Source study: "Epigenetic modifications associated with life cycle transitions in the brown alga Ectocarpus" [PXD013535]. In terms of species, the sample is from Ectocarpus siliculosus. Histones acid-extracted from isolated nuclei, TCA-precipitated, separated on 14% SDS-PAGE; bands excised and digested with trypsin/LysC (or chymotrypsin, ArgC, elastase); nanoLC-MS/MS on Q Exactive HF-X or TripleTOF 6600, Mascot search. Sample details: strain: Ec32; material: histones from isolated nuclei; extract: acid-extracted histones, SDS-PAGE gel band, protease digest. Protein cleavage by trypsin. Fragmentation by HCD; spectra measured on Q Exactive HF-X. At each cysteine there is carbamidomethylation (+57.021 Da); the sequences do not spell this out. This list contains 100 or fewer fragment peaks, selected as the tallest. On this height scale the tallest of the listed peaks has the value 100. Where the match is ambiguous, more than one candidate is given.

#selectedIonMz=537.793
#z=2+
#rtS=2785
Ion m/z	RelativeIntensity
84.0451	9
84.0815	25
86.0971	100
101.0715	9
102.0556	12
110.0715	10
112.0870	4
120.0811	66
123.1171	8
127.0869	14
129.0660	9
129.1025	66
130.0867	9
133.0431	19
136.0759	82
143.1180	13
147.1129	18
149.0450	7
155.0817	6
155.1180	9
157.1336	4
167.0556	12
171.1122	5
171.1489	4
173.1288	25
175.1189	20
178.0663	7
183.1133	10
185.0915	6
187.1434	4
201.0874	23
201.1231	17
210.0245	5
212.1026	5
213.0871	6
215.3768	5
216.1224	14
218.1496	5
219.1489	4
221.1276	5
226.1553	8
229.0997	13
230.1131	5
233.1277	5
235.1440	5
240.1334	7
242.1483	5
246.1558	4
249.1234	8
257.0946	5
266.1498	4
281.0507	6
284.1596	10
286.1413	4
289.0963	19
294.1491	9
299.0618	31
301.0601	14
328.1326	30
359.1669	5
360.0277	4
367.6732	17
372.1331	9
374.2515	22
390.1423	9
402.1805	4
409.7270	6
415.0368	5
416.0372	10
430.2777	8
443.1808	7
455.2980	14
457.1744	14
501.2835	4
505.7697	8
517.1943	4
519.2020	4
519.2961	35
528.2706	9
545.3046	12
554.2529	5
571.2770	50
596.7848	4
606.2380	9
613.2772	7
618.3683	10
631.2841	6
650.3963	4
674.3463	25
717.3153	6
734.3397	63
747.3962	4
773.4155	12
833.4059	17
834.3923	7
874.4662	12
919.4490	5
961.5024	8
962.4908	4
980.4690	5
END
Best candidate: LSTVEDALAR
Confidence: 0.99
Could also be: none found
Calculated monoisotopic mass: 1073.5717 Da
Bond coverage: 8 of 9
Taxon: Ectocarpus siliculosus
Observed mass: 1073.571 Da
Order not fixed by the main ion series: A7-L8
Labelled peaks: 84.05 is imm E-H2O | 86.10 is imm L/I | 102.06 is imm E | 112.09 is imm R-NH3 | 173.13 is a2 | 175.12 is y1 | 183.11 is b2-H2O | 201.12 is b2 | 246.16 is y2 | 284.16 is b3-H2O | 430.28 is y4 | 545.30 is y5 | 674.35 is y6 | 773.42 is y7 | 874.47 is y8 | 961.50 is y9